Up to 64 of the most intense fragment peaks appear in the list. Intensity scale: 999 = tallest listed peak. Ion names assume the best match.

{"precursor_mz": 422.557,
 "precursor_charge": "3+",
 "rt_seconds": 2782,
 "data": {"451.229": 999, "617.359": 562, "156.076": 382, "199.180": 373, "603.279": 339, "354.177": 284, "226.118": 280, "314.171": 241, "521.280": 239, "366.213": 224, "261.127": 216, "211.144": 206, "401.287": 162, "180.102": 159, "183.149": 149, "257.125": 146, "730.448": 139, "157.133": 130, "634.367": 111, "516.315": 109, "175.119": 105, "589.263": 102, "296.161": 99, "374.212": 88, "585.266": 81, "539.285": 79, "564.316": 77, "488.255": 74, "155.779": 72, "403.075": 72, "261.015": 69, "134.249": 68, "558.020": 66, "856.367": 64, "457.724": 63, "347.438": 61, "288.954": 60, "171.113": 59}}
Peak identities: 156.076 y1, 257.125 y2, 354.177 y3, 451.229 y4, 226.118 y4++, 564.316 y5, 261.127 b2, 374.212 b3, 488.255 b4, 603.279 b5, 539.285 b5-CH4SO, 585.266 b5-H2O, 183.149 internal LP-CO, 211.144 internal LP, 296.161 internal PPT
Candidates, best first: {"IM[Oxidation]INDVLPPTH": "99%"}
Modified residues: oxidation on M2 | Monoisotopic mass: 1264.6486 Da | Matched intensity: 51% | Bond coverage: 9 of 10 | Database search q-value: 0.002 | Neutral mass: 1264.649 Da | Cleavage: one end was not made by the enzyme

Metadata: Eight temperate bacteriophages isolated from clinical enterohemorrhagic E. coli isolates were characterized by genome sequencing, electron microscopy and receptor identification. Proteomics of CsCl-purified phage particles confirmed which predicted phage proteins are present in the virions. Each run is one purified phage. Sample conditions: organism: Escherichia phage; strain: phi296; material: CsCl-purified phage particles; shiga toxin gene: absent. Proteins were proteolysed with trypsin. Note that the data were acquired on Orbitrap Fusion Lumos with HCD fragmentation.